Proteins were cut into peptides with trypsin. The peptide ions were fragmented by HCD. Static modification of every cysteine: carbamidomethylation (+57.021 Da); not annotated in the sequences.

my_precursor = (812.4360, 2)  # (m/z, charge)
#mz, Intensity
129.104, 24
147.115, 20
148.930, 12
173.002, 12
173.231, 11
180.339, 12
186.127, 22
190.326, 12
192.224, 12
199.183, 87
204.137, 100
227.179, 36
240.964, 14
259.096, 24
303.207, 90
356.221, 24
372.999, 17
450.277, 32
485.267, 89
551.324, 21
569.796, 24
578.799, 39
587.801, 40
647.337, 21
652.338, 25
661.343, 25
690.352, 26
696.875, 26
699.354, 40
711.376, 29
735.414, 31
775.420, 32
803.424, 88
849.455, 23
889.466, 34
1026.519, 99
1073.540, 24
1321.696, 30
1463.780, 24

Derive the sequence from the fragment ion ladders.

Neutral mass 1622.857 Da (precursor m/z 812.4360, 2+).

Reading the y ions from the C-terminus, with water plus a proton (19.018) as the start:
y1 147.115: +128.097 = K
y2 204.137: +57.022 = G
y3 303.207: +99.070 = V
y4 450.277: +147.070 = F
y5 551.324: +101.047 = T
y7 775.420: +224.096 = a gap that may be H + S (this step gives no order)
y8 889.466: +114.046 = N
y9 1026.519: +137.053 = H
Whole peptide (MH+) minus the last y ion: 597.35 = a gap, not read here

The b series is read from the N-terminus and starts from a proton (1.007):
b2 227.179: +226.172 = a mass that would fit L/I + L/I
b3 356.221: +129.042 = E
b4 485.267: +129.046 = E
b6 735.414: +250.147 = a gap that may be H + L/I (this step gives no order)
b7 849.455: +114.041 = N
b9 1073.540: +224.085 = a gap that may be H + S (this step gives no order)

Across the two ladders, b 485.267 to the complement of y 1026.519: 113.09 = L/I

What the steps support is (226.172 Da)EELHN(224.085 Da)TFVGK; they leave the rest open. L stands for leucine or isoleucine, which have the same mass.

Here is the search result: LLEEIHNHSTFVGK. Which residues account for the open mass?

Gap 226.172 -> LL (226.168)
Gap 224.085 -> HS (224.091)
Its calculated mass is 1622.842 Da, and the precursor gives 1622.857.

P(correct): 0.99
Peak labels: y1-H2O = 129.10, y1 = 147.12, y2-H2O = 186.13, a2 = 199.18, y2 = 204.14, b2 = 227.18, EE internal = 259.10, y3 = 303.21, b3 = 356.22, y4 = 450.28, b4 = 485.27, y5 = 551.32, b10-H2O 2+ = 578.80, b10 2+ = 587.80, b11-H2O 2+ = 652.34, b11 2+ = 661.34, y12-H2O 2+ = 690.35, y12 2+ = 699.35, b6 = 735.41, y7 = 775.42, prec-H2O 2+ = 803.42, b7 = 849.46, y8 = 889.47, y9 = 1026.52, b9 = 1073.54